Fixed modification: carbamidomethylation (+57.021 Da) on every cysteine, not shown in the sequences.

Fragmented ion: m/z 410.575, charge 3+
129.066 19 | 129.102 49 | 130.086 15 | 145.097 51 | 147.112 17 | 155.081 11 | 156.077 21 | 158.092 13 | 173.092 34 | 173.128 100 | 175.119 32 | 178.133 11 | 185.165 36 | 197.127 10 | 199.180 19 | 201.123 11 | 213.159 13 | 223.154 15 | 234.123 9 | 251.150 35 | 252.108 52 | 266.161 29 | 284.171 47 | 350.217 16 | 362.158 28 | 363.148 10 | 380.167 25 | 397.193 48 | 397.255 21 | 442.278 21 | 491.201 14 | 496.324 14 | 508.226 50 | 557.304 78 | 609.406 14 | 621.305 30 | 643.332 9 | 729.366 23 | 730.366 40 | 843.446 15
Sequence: HNQQILVLHK
Confidence: 99%
Modifications: none; Formula: C55H92N18O14; Calculated mass: 1228.7040 Da; Intensity explained: 38%; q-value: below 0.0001; Source protein: Dual-action ribosomal maturation protein DarP (darP, B4EX40); Protein positions: 112-121; Taxon: Proteus mirabilis; Residues the ladder does not order: H1-N2
Peak labels: 129.10 is y1-H2O, 130.09 is y1-NH3, 147.11 is y1, 252.11 is b2, 266.16 is y2-H2O, 284.17 is y2, 350.22 is int VLH, 362.16 is b3-H2O, 380.17 is b3, 397.26 is y3, 491.20 is b4-NH3, 496.32 is y4, 508.23 is b4, 609.41 is y5, 621.31 is b5

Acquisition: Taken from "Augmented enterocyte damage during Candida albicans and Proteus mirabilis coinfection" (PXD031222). Species in the dataset: Candida albicans and Proteus mirabilis HI4320. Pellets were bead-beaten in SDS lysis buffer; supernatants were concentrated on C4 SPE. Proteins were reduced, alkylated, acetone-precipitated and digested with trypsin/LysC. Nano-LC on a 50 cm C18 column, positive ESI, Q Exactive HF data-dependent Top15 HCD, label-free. Sample conditions: strain: HI4320; medium: KBM cell culture medium; treatment: none (unconditioned medium); time: 5 h. Cleaved with trypsin. Spectrometer: Q Exactive HF.